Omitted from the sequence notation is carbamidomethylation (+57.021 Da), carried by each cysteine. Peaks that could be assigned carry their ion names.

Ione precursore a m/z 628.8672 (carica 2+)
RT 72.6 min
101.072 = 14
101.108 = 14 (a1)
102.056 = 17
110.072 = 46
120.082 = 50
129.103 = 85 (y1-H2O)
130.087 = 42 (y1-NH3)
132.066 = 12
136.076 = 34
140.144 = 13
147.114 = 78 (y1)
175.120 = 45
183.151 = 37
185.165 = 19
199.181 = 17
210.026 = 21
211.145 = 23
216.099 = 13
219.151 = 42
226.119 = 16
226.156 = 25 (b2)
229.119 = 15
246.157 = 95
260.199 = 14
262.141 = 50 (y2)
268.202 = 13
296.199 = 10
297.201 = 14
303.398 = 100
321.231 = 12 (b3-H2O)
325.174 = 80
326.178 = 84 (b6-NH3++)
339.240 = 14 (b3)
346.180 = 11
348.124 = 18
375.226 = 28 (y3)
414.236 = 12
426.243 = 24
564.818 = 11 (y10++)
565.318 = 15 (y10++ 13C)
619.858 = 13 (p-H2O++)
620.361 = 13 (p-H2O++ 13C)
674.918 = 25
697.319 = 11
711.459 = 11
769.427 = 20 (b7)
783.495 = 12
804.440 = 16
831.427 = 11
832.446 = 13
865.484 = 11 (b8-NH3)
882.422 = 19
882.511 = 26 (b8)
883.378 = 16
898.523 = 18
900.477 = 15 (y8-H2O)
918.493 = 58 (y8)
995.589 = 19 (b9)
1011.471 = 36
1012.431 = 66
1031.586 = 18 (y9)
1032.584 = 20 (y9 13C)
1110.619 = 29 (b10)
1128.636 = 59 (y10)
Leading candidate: KPINTNTLLDK, confident
Formula: C55H97N15O18; Share of listed intensity explained: 41%; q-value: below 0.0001; Order not fixed by the main ion series: N4-T7

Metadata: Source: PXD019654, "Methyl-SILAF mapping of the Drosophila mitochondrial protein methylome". The sample was taken from Drosophila melanogaster. Proteins were proteolysed with trypsin. Fragmentation mode: HCD.